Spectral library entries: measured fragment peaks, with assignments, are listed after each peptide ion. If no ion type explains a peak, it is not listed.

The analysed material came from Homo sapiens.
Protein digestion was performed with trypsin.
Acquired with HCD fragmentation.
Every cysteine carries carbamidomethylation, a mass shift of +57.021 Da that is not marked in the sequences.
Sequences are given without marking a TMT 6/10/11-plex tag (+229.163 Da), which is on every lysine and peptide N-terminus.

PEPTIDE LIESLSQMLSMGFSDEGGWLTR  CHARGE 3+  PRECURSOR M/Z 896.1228
101.072 46 immonium Q
104.053 55 immonium M
120.081 53 immonium F
159.092 10 immonium W
175.119 19 y(1)
216.098 50 internal SQ
230.170 37 whole tag
343.254 32 b(1)
456.338 14 b(2)
585.382 38 b(3)
654.403 14 b(4)-18
672.413 100 b(4)
689.372 44 y(6)
785.495 38 b(5)
818.416 21 y(7)
854.518 14 b(6)-18
872.529 32 b(6)
933.443 13 y(8)
982.577 16 b(7)-18
1000.590 59 b(7)
1020.476 20 y(9)
1224.563 34 y(11)
Confidence in the match: firm, 99%

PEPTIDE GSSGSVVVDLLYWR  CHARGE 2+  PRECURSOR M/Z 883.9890
112.087 7 immonium R-17
136.076 33 immonium Y
158.092 10 y(1)-17
159.092 49 immonium W
175.119 56 y(1)
230.171 100 whole tag
287.192 14 b(1)
314.171 7 internal VVD
344.172 18 y(2)-17
346.229 11 a(2)
361.198 11 y(2)
374.224 9 b(2)
507.237 6 y(3)-17
524.263 6 y(3)
577.315 7 a(5)
605.310 18 b(5)
676.382 8 a(6)
704.378 30 b(6)
750.430 62 y(5)
803.446 23 b(7)
875.481 10 precursor-17^2
902.515 7 b(8)
1017.543 42 b(9)
1130.628 12 b(10)
1243.710 6 b(11)
1244.713 8 b(11) isotope
Confidence in the match: firm, 99%

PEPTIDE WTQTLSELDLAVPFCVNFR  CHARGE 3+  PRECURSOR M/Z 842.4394
102.056 12 immonium E
120.081 19 immonium F
159.092 4 immonium W
175.119 13 y(1)
183.113 4 internal LS-18
189.087 4 internal SE-28
197.129 4 internal VP
199.072 6 internal SE-18
201.124 8 internal LS
217.082 17 internal SE
217.134 11 internal PF-28
229.119 9 internal LD
230.170 15 whole tag
245.129 8 internal PF
312.155 4 internal LSE-18
322.187 4 y(2)
330.166 5 internal LSE
405.159 16 internal PFC
416.250 8 b(1)
419.204 4 y(3)-17
436.231 4 y(3)
445.193 11 internal SELD
470.230 6 y(7)^2
504.229 4 internal VPFC
517.298 7 b(2)
535.299 5 y(4)
618.271 4 internal PFCVN
645.356 20 b(3)
695.330 11 y(5)
728.393 10 b(4)-18
746.404 32 b(4)
831.493 4 a(5)
859.488 37 b(5)
922.423 6 y(7)-17
928.510 8 b(6)-18
939.451 100 y(7)
946.521 14 b(6)
1038.520 15 y(8)
1047.569 4 a(7)
1075.563 25 b(7)
1109.557 17 y(9)
1303.675 32 b(9)
1337.670 4 y(11)
Confidence in the match: firm, 99%

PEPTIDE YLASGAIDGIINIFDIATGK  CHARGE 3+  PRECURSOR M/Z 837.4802
120.081 54 immonium F
136.076 15 immonium Y
143.118 12 internal GI-28
171.113 17 internal GI
200.140 28 internal IN-28
227.176 7 internal II
228.134 48 internal IN
229.118 13 internal ID
230.170 66 whole tag
286.140 20 internal IDG
376.276 41 y(1)
433.298 58 y(2)
506.318 16 b(2)
534.346 58 y(3)
577.354 19 b(3)
605.383 80 y(4)
718.465 17 y(5)
721.408 31 b(5)
792.446 72 b(6)
833.493 26 y(6)
905.529 32 b(7)
980.561 38 y(7)
1020.555 31 b(8)
1077.578 100 b(9)
1190.663 42 b(10)
Confidence in the match: firm, 99%

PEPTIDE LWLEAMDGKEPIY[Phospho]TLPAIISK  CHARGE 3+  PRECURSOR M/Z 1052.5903
169.097 10 internal PA
230.170 79 whole tag
282.181 11 internal LPA
315.260 21 a(1)
343.254 42 b(1)
376.275 17 y(1)
463.307 44 y(2)
501.339 7 a(2)
529.334 37 b(2)
544.329 9 internal GKE
555.221 9 internal PIY[Phospho]T
576.392 24 y(3)
642.419 19 b(3)
689.474 11 y(4)
751.926 25 b(9)^2
760.512 9 y(5)
771.459 26 b(4)
816.446 57 b(10)^2
842.494 12 b(5)
857.566 100 y(6)
864.978 16 b(11)^2
921.515 11 b(12)^2
922.015 16 b(12)^2 isotope
970.647 11 y(7)
1034.595 13 y(14)^2
1043.027 10 b(13)^2
1046.578 5 precursor-18^3
1046.916 11 precursor-17^3
1071.698 7 y(8)
1084.547 13 b(14)-18^2
1088.565 30 b(7)
1092.103 5 y(15)^2
1093.552 7 b(14)^2
1094.050 13 b(14)^2 isotope
1141.587 8 b(15)-17^2
1150.091 8 b(15)^2
1193.146 7 y(17)^2
1314.717 6 y(9)
1524.860 17 y(11)
1631.874 7 b(10)
Confidence in the match: firm, 99%